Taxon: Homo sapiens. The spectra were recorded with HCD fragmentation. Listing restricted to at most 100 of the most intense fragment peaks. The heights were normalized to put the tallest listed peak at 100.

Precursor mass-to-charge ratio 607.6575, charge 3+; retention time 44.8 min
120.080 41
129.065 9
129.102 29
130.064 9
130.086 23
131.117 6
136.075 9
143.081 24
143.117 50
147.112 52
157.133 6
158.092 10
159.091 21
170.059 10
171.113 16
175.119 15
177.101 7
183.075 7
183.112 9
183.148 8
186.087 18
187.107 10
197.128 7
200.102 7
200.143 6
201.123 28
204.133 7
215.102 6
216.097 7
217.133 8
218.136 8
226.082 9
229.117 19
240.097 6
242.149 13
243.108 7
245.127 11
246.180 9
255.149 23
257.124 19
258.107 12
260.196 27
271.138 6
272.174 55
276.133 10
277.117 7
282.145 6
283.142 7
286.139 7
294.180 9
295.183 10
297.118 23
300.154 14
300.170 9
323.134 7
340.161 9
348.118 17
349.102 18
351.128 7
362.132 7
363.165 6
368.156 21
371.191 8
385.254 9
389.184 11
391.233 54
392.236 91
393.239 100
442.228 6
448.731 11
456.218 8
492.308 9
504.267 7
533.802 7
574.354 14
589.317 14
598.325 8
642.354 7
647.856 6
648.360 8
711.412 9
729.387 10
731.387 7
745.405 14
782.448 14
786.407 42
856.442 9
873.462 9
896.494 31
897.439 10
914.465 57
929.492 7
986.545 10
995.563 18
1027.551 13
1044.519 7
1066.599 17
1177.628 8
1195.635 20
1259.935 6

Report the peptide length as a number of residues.
18 amino acid residues.

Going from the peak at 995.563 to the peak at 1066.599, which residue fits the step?
Delta = 71.036; match: alanine (A) (residue mass 71.037).

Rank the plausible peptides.
AAQNAAVQ[Deamidated]AVNAHSNILK (prob. 99%)

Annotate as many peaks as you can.
y1-H2O+ = 129.102, y1-NH3+ = 130.086, b2+ = 143.081, y1+ = 147.112, internal-AAV = 242.149, internal-NAA = 257.124, y2+ = 260.196, b3+ = 271.138, internal-AVQ[Deamidated] = 300.154, b4-NH3+ = 368.156, internal-AAVQ[Deamidated] = 371.191, b5+ = 456.218, y10++ = 533.802, y5+ = 574.354, y11-H2O++ = 589.317, y11++ = 598.325, y12++ = 647.856, y12++ isotope = 648.360, y6+ = 711.412, y7+ = 782.448, y8+ = 896.494, y9+ = 995.563, y10+ = 1066.599, y11-H2O+ = 1177.628, y11+ = 1195.635

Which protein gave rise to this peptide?
MICOS complex subunit MIC60 (IMMT, Q16891), residues 240 to 257.